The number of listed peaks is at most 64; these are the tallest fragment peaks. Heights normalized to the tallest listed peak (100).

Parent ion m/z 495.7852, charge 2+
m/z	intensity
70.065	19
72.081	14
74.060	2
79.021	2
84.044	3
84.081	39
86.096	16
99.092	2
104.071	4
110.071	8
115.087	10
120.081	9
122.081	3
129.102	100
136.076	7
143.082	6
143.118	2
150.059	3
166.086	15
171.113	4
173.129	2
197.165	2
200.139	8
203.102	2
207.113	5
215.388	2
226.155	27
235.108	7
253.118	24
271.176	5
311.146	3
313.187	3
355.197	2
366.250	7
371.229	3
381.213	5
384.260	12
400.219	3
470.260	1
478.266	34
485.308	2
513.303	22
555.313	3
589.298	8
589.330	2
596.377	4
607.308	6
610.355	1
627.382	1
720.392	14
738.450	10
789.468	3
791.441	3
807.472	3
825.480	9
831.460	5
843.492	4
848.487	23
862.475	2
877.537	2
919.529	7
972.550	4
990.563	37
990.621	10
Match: AAKLEPKSF
Certainty: high
Molecular formula: C46H75N11O13 | Monoisotopic mass: 989.5546 Da | Share of listed intensity explained: 66% | Cleavages seen: 8 of 8 | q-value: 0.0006 | Organism: Homo sapiens | Residues the ladder does not order: none
Matched peaks: {"70.065": "imm. P", "84.044": "imm. E-H2O", "84.081": "imm. K-NH3", "86.096": "imm. L/I", "115.087": "a2", "120.081": "imm. F", "143.082": "b2", "166.086": "y1", "200.139": "AK internal", "226.155": "PK internal", "235.108": "y2-H2O", "253.118": "y2", "271.176": "b3", "313.187": "PKS internal", "355.197": "EPK internal", "366.250": "b4-H2O", "371.229": "KLE internal", "381.213": "y3", "384.260": "b4", "478.266": "y4", "485.308": "a5", "513.303": "b5", "589.298": "y5-H2O", "607.308": "y5", "610.355": "b6", "720.392": "y6", "738.450": "b7", "807.472": "b8-H2O", "825.480": "b8", "831.460": "y7-NH3", "848.487": "y7", "919.529": "y8", "990.563": "precursor"}

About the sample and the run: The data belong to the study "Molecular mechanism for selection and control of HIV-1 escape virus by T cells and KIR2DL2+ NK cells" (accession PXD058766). The study covers Homo sapiens and Human immunodeficiency virus 1. Experimental condition: strain: CD4.221-C*12:02; material: B lymphoblastoid cells; treatment: HIV-1 NL4-3 PolV472A infection; genotype: virus Pol V472A mutant; time: 3 days post infection; extract: HLA class I peptides (W6/32 immunoprecipitation); fraction: odd fraction pool. Prep note: protease digestion skipped. The instrument used was Q Exactive HF.